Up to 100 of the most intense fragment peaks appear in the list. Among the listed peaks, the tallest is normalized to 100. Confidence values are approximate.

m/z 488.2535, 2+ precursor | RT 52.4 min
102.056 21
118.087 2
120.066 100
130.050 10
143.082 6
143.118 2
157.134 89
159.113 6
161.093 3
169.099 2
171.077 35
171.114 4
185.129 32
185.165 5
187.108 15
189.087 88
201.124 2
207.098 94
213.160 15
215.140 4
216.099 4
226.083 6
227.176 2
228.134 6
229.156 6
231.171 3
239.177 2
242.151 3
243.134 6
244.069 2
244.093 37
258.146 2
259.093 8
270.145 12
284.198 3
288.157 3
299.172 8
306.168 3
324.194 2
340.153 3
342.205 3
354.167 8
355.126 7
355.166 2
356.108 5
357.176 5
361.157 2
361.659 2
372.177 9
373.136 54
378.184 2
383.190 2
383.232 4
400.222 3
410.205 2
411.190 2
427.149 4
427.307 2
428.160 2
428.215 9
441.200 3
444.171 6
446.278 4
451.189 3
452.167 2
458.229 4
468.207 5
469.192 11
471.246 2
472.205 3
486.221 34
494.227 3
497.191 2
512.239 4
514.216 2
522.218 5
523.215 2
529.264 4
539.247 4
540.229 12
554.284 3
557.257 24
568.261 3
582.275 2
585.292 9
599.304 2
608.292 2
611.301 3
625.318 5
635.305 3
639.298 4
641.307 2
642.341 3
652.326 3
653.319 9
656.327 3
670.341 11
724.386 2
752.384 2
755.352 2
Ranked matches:
1. ALNEEIVST (prob. 0.99)
Monoisotopic mass: 974.4920 Da | Matched intensity: 77% | Source protein: Lunapark zinc ribbon domain-containing protein (AXG93_3217s1540, A0A176VWK3) | Organism: Marchantia polymorpha
Annotated peaks: 120.066 y1 | 207.098 y2 | 306.168 y3 | 185.129 b2 | 299.172 b3 | 428.215 b4 | 557.257 b5 | 670.341 b6 | 102.056 y1-H2O | 189.087 y2-H2O | 288.157 y3-H2O | 410.205 b4-H2O | 411.190 b4-NH3 | 539.247 b5-H2O | 540.229 b5-NH3 | 652.326 b6-H2O | 653.319 b6-NH3 | 752.384 b7-NH3 | 157.134 a2 | 400.222 a4 | 529.264 a5 | 159.113 internal VS-CO | 169.099 internal VS-H2O | 185.165 internal IV-CO | 187.108 internal VS | 213.160 internal IV | 215.140 internal EI-CO | 216.099 internal NE-CO | 226.083 internal NE-H2O | 228.134 internal LN | 243.134 internal EI | 244.093 internal NE | 259.093 internal EE | 324.194 internal EIV-H2O | 342.205 internal EIV | 354.167 internal EEI-H2O | 355.126 internal NEE-H2O | 357.176 internal LNE | 372.177 internal EEI | 373.136 internal NEE | 471.246 internal EEIV | 486.221 internal LNEE

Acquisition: The sample is from Marchantia polymorpha. Streptavidin or Myc-Trap pulldown, on-bead trypsin digestion, stage-tip desalting; nanoLC C18 (EASY-nLC) coupled to Q Exactive (Plus), DDA Top10/Top15 HCD. Proteolysis: trypsin. MS/MS on Q Exactive, fragmentation by HCD.